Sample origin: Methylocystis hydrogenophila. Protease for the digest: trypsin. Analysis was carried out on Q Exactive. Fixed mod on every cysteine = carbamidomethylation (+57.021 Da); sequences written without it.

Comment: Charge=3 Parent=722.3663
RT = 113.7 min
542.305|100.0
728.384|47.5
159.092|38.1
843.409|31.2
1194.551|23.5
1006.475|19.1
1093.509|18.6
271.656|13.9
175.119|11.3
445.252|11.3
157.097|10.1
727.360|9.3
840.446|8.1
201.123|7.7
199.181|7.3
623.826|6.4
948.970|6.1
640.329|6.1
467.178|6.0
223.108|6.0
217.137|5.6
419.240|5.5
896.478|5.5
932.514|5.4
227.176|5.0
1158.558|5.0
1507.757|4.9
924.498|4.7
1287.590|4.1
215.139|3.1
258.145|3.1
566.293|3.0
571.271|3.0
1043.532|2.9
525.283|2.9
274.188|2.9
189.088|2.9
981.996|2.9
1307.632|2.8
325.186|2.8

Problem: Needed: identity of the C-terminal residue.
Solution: That is arginine (R).

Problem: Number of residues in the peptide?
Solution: A total of 20 residues.

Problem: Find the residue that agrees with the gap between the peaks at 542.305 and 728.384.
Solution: The distance between the peaks is 186.079, which fits the residue mass of tryptophan (W), 186.079.

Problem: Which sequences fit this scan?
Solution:
#1 GVTSEALSLLTSYDWPGNVR - confident

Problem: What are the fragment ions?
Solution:
ion	m/z
y(5)	542.305
y(6)	728.384
immonium W	159.092
y(7)	843.409
y(10)	1194.551
y(8)	1006.475
y(9)	1093.509
y(5)^2+	271.656
y(1)	175.119
y(4)	445.252
b(2)	157.097
b(8)-H2O	727.360
b(9)-H2O	840.446
int VT	201.123
int LL-CO	199.181
b(7)-H2O	640.329
int TSYD	467.178
int LL	227.176
y(13)	1507.757
int LT	215.139
b(3)	258.145
y(5)-NH3	525.283
y(2)	274.188
int TS	189.088
y(11)	1307.632

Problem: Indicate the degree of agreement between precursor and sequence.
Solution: The calculated m/z comes out at 722.3673, for an error of -1.4 ppm.

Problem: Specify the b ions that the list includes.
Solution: b2 and b3.

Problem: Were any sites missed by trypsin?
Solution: Missed cleavages: none.